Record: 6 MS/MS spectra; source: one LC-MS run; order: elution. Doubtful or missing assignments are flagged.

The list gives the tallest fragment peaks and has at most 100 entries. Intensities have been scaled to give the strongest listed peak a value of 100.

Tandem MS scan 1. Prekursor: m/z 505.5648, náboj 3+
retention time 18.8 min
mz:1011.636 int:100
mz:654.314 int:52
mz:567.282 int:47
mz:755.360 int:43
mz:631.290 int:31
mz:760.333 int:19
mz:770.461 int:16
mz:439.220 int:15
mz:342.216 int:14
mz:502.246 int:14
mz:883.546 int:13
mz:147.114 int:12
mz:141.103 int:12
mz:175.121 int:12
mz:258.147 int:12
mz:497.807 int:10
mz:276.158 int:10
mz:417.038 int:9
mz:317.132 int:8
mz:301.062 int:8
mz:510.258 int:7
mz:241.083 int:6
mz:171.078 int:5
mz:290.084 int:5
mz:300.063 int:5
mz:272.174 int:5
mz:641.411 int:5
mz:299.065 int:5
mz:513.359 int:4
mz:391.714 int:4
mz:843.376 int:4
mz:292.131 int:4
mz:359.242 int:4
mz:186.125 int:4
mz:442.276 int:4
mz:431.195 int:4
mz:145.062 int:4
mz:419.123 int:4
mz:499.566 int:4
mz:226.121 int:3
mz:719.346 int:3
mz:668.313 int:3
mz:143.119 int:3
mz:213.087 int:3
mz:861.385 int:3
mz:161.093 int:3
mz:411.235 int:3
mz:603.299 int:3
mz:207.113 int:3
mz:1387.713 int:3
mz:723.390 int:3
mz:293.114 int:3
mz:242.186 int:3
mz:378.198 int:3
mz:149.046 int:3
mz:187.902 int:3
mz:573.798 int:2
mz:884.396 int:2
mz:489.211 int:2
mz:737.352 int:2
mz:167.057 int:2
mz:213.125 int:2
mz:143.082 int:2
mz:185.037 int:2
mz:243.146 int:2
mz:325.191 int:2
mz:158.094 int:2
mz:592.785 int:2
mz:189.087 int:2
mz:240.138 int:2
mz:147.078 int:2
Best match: (cam)-KGVC(cam)EETSGAYEK (prob. 0.80); or K(cam)GVC(cam)EETSGAYEK (prob. 0.10)
Positional isomers that this scan does not fully resolve.
Peak annotations for the first candidate: 654.314 (y(6)+) | 567.282 (y(5)+) | 755.360 (y(7)+) | 631.290 (b(5)+) | 760.333 (b(6)+) | 439.220 (y(3)+) | 342.216 (b(3)+) | 502.246 (b(4)+) | 147.114 (y(1)+) | 258.147 (y(2)-H2O+) | 276.158 (y(2)+) | 317.132 (GVC(cam) internal) | 510.258 (y(4)+) | 171.078 (TS-H2O internal) | 290.084 (C(cam)E internal) | 843.376 (b(7)-H2O+) | 292.131 (GAY internal) | 186.125 (b(1)+) | 431.195 (b(7)++) | 145.062 (SG internal) | 419.123 (C(cam)EE internal) | 499.566 (prec-H2O+++) | 226.121 (b(2)-NH3+) | 861.385 (b(7)+) | 161.093 (TS-CO internal) | 603.299 (a(5)+) | 293.114 (YE internal) | 884.396 (y(8)+) | 737.352 (y(7)-H2O+) | 243.146 (b(2)+) | 325.191 (b(3)-NH3+) | 189.087 (TS internal)

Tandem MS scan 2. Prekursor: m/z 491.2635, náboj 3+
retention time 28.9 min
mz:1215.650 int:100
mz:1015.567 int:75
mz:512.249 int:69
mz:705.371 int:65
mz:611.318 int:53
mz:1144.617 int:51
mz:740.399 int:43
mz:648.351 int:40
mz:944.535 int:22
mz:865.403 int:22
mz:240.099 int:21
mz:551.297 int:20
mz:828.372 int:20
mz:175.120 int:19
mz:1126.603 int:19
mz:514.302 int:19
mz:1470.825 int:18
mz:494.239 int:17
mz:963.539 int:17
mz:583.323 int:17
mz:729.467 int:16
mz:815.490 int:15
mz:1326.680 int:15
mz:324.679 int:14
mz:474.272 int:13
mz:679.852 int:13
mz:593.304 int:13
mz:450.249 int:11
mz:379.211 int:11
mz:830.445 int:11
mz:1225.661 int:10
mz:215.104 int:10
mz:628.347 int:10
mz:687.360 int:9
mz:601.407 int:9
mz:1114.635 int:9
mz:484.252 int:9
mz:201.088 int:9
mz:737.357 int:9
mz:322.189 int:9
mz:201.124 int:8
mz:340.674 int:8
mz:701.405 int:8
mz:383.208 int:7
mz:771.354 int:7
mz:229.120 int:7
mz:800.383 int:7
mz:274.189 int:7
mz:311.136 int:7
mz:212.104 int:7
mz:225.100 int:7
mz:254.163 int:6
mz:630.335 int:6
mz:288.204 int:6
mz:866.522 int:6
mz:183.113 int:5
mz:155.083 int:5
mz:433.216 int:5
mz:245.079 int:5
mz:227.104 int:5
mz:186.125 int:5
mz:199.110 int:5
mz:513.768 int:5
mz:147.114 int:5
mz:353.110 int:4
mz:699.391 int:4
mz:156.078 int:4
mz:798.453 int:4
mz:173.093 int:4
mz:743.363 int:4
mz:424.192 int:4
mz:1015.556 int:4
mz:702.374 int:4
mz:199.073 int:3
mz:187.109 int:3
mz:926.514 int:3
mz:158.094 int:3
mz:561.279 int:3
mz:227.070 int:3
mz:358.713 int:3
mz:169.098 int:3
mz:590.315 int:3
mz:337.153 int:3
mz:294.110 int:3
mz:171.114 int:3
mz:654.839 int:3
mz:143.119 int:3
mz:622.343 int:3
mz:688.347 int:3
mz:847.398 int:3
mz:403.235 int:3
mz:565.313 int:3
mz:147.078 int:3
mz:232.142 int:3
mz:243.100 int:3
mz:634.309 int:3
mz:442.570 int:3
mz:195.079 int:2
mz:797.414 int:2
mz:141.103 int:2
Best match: LDEVK(cam)EQVAEVR (prob. 0.40); or something else (prob. 0.60)
Peak annotations: 175.120 (y(1)+) | 474.272 (y(4)+) | 679.852 (y(11)++) | 830.445 (y(7)+) | 1225.661 (y(10)-H2O+) | 1114.635 (y(9)+) | 201.124 (a(2)+) | 701.405 (y(6)+) | 229.120 (b(2)+) | 274.189 (y(2)+) | 1015.556 (y(8)+) | 158.094 (y(1)-NH3+) | 622.343 (y(10)++) | 403.235 (y(3)+)

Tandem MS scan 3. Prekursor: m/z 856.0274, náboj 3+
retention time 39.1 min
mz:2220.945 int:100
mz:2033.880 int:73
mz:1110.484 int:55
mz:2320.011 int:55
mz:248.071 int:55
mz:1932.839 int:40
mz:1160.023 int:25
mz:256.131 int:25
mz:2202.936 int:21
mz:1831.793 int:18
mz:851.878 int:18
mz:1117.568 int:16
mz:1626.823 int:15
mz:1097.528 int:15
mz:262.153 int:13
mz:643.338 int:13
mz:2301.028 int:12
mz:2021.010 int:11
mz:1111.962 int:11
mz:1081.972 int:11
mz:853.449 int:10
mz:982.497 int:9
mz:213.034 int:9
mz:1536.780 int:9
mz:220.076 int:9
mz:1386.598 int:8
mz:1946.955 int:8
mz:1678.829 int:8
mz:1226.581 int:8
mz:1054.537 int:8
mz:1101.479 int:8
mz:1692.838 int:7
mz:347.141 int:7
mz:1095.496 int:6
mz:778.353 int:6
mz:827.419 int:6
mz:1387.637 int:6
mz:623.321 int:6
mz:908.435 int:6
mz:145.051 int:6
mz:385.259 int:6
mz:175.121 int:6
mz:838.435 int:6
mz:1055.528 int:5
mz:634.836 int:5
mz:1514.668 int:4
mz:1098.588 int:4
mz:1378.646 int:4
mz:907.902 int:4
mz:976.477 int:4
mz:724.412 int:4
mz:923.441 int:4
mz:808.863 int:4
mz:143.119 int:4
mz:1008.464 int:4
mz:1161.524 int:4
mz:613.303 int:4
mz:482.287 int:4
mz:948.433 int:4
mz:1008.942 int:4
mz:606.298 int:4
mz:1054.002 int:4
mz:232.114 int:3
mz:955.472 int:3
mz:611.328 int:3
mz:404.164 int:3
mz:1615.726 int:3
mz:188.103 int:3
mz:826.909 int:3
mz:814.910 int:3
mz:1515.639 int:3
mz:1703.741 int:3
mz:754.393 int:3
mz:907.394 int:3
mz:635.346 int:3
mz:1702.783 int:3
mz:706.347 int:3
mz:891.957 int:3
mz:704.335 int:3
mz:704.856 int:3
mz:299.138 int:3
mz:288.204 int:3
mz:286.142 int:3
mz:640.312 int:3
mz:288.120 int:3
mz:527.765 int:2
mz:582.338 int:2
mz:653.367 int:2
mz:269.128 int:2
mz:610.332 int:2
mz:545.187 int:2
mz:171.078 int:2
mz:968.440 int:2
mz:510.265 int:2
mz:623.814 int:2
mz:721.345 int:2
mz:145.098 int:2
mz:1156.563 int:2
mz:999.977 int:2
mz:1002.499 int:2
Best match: SC(cam)VGETTESTQC(cam)EDEELEH(cam)LR (prob. 0.90)
Modifications: carbamidomethylation on C2, carbamidomethylation on C12 and carbamidomethylation on H19
Molecular formula: C100H160N30O45S2
Precursor mass error: +0.3 ppm
Explained intensity: 47%
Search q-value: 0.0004
Peak annotations: 2033.880 (y(16)+) | 1110.484 (y(18)++) | 248.071 (b(2)+) | 1932.839 (y(15)+) | 1160.023 (y(19)++) | 2202.936 (y(18)-NH3+) | 1831.793 (y(14)+) | 851.878 (y(13)++) | 1097.528 (y(8)+) | 2301.028 (y(19)-H2O+) | 1081.972 (y(17)++) | 853.449 (y(6)+) | 982.497 (y(7)+) | 220.076 (a(2)+) | 1386.598 (y(10)+) | 1226.581 (y(9)+) | 1101.479 (y(18)-H2O++) | 347.141 (b(3)+) | 175.121 (y(1)+) | 1514.668 (y(11)+) | 907.902 (y(14)-NH3++) | 724.412 (y(5)+) | 482.287 (y(3)+) | 1008.942 (y(16)-NH3++) | 611.328 (y(4)+) | 404.164 (b(4)+) | 1615.726 (y(12)+) | 907.394 (y(14)-H2O++) | 288.204 (y(2)+) | 286.142 (VGE internal) | 288.120 (GET internal)

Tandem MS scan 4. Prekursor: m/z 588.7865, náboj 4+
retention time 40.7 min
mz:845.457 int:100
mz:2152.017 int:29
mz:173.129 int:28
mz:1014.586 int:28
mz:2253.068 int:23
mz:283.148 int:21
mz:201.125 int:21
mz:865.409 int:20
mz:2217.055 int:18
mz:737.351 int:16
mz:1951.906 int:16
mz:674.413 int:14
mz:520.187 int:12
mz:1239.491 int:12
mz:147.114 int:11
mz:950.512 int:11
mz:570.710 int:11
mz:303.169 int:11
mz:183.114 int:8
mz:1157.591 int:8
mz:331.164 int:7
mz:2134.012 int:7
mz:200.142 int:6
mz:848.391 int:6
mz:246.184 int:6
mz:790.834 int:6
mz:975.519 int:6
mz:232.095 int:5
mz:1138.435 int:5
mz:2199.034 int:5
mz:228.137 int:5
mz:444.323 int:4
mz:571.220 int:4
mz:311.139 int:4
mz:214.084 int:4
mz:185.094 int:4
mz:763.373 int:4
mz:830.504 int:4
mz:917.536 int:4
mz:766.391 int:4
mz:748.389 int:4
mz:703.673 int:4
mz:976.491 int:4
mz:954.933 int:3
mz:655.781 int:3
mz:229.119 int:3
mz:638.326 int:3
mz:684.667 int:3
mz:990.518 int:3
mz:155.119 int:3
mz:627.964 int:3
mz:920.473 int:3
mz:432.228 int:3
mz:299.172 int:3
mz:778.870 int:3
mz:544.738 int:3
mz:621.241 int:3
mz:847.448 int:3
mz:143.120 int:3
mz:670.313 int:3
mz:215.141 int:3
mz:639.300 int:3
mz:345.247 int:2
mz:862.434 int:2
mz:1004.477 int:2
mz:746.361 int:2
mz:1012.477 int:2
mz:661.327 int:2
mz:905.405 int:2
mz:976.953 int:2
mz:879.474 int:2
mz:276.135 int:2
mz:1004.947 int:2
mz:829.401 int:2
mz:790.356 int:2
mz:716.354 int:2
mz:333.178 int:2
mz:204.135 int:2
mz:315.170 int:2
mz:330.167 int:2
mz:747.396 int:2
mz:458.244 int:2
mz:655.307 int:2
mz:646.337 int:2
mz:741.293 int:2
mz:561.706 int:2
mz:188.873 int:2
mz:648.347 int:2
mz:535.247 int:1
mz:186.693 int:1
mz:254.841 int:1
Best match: VTTVASHTSDSDVPSGVTEVVVK and a calcium ion in place of two protons (+37.947 Da), position not fixed by the fragments (prob. 0.90)
Peak annotations: 2152.017 (y(21)+) | 173.129 (y(3)++) | 1014.586 (y(10)+) | 2253.068 (y(22)+) | 201.125 (b(2)+) | 1951.906 (y(19)+) | 674.413 (y(6)+) | 1239.491 (b(12)+) | 147.114 (y(1)+) | 183.114 (b(2)-H2O+) | 2134.012 (y(21)-H2O+) | 246.184 (y(2)+) | 444.323 (y(4)+) | 830.504 (y(8)+) | 917.536 (y(9)+) | 330.167 (VTE internal)

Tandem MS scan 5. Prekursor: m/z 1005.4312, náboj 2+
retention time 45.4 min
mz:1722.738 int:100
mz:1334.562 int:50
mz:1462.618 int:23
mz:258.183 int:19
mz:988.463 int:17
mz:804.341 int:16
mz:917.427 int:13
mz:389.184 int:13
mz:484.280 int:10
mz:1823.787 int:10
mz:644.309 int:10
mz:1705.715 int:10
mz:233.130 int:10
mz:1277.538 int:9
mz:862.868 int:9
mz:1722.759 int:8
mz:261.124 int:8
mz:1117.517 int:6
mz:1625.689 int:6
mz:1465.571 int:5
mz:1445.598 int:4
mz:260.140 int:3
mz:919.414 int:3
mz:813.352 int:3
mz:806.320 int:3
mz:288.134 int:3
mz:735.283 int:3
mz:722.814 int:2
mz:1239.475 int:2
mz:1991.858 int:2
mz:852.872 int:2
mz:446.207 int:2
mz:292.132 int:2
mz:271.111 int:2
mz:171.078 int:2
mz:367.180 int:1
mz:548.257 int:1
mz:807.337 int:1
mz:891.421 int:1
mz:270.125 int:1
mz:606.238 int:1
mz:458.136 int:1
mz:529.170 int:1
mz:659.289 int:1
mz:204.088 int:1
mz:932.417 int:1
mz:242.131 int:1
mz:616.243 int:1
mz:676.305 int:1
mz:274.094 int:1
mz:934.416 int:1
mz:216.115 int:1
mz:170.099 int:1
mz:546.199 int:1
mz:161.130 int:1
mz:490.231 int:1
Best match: no peptide assigned

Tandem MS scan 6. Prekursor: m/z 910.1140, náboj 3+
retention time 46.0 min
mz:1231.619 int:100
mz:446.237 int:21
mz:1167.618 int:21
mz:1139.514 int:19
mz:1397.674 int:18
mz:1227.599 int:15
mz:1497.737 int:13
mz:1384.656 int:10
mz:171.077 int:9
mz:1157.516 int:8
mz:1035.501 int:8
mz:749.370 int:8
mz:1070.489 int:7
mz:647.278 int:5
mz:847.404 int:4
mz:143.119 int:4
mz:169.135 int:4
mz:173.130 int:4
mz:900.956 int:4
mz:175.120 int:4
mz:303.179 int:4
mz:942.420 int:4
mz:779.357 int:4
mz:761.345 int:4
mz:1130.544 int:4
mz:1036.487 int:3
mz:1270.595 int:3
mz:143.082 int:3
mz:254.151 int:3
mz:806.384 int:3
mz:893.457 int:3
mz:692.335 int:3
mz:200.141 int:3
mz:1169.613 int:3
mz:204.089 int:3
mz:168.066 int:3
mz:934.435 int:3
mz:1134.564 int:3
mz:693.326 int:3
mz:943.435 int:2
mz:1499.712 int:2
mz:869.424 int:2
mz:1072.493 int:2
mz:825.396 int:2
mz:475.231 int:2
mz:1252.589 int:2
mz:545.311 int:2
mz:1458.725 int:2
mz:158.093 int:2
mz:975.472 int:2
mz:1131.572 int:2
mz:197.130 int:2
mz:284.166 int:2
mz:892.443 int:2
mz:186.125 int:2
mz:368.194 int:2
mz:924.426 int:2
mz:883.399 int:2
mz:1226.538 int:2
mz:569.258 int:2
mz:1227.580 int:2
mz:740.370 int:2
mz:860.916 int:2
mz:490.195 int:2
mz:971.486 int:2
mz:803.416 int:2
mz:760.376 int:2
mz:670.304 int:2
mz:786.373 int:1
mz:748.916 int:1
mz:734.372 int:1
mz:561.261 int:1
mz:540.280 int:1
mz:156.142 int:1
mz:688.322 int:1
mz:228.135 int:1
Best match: EK(me)FSDASYQSINIPVTQNM(ox)VPSSR (prob. 0.70); or E(me)KFSDASYQSINIPVTQNM(ox)VPSSR (prob. 0.15)
Positional isomers that this scan does not fully resolve.
Peak annotations for the first candidate: 1231.619 (y(11)+) | 446.237 (y(4)+) | 1167.618 (y(11)-CH4SO+) | 1139.514 (b(10)-H2O+) | 1497.737 (b(13)+) | 1384.656 (b(12)+) | 1157.516 (b(10)+) | 1035.501 (y(9)+) | 749.370 (b(13)++) | 1070.489 (b(9)+) | 169.135 (PV-CO internal) | 175.120 (y(1)+) | 942.420 (b(8)+) | 779.357 (b(7)+) | 761.345 (b(7)-H2O+) | 1270.595 (b(11)+) | 254.151 (b(2)-H2O+) | 806.384 (y(7)+) | 692.335 (b(6)+) | 200.141 (IN-CO internal) | 934.435 (y(8)+) | 1134.564 (y(10)+) | 1252.589 (b(11)-H2O+) | 545.311 (y(5)+) | 1458.725 (y(13)+) | 158.093 (y(1)-NH3+) | 975.472 (y(17)++) | 197.130 (PV internal) | 924.426 (b(8)-H2O+) | 740.370 (b(13)-H2O++) | 540.280 (PVTQN internal) | 228.135 (IN internal)

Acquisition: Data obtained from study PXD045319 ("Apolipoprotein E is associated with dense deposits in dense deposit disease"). The origin of the sample is Homo sapiens. Sample conditions: material: laser-microdissected glomeruli (FFPE kidney biopsy); clinical group: dense deposit disease. Proteins were proteolysed with trypsin.